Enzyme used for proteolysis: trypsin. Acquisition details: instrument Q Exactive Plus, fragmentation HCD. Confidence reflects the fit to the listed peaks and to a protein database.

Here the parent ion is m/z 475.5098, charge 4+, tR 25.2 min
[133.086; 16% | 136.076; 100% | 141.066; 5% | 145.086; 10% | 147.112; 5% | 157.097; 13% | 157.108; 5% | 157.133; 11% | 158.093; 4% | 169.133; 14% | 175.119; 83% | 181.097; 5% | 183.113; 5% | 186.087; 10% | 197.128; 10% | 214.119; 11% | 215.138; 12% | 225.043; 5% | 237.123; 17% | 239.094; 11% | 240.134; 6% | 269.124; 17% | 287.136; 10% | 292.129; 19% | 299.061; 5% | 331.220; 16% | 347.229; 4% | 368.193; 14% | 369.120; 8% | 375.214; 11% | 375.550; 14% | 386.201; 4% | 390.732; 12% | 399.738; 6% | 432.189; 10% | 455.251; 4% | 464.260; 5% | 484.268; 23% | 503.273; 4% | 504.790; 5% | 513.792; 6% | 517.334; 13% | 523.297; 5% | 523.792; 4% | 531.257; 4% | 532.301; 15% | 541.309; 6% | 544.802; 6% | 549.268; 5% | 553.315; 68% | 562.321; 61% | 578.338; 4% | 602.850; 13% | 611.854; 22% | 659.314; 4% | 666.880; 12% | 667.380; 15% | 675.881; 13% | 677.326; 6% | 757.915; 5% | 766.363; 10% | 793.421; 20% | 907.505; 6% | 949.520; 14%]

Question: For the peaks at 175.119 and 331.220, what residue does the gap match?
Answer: The peaks are 156.101 apart, matching arginine (R) with residue mass 156.101.

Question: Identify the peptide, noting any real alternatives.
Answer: VGGATYQVPVEVRPDRR (very strong, 99%)

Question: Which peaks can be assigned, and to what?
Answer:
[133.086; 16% [?] | 136.076; 100% [imm Y] | 141.066; 5% [?] | 145.086; 10% [?] | 147.112; 5% [?] | 157.097; 13% [b2] | 157.108; 5% [y1-H2O] | 157.133; 11% [?] | 158.093; 4% [y1-NH3] | 169.133; 14% [int VP-CO] | 175.119; 83% [y1] | 181.097; 5% [?] | 183.113; 5% [?] | 186.087; 10% [int GGA] | 197.128; 10% [int VP] | 214.119; 11% [b3] | 215.138; 12% [?] | 225.043; 5% [?] | 237.123; 17% [?] | 239.094; 11% [?] | 240.134; 6% [?] | 269.124; 17% [?] | 287.136; 10% [int GGAT] | 292.129; 19% [int YQ] | 299.061; 5% [?] | 331.220; 16% [y2] | 347.229; 4% [?] | 368.193; 14% [b5-H2O] | 369.120; 8% [?] | 375.214; 11% [y9+++] | 375.550; 14% [y9+++ 13C] | 386.201; 4% [b5] | 390.732; 12% [y6-H2O++] | 399.738; 6% [y6++] | 432.189; 10% [?] | 455.251; 4% [y7-H2O++] | 464.260; 5% [y7++] | 484.268; 23% [?] | 503.273; 4% [?] | 504.790; 5% [y8-H2O++] | 513.792; 6% [y8++] | 517.334; 13% [?] | 523.297; 5% [?] | 523.792; 4% [?] | 531.257; 4% [b6-H2O] | 532.301; 15% [?] | 541.309; 6% [?] | 544.802; 6% [?] | 549.268; 5% [b6] | 553.315; 68% [y9-H2O++] | 562.321; 61% [y9++] | 578.338; 4% [?] | 602.850; 13% [y10-H2O++] | 611.854; 22% [y10++] | 659.314; 4% [b7-H2O] | 666.880; 12% [y11-H2O++] | 667.380; 15% [y11-H2O++ 13C] | 675.881; 13% [y11++] | 677.326; 6% [b7] | 757.915; 5% [?] | 766.363; 10% [?] | 793.421; 20% [?] | 907.505; 6% [?] | 949.520; 14% [?]]

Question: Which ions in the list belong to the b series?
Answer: b2, b3, b5, b6 and b7.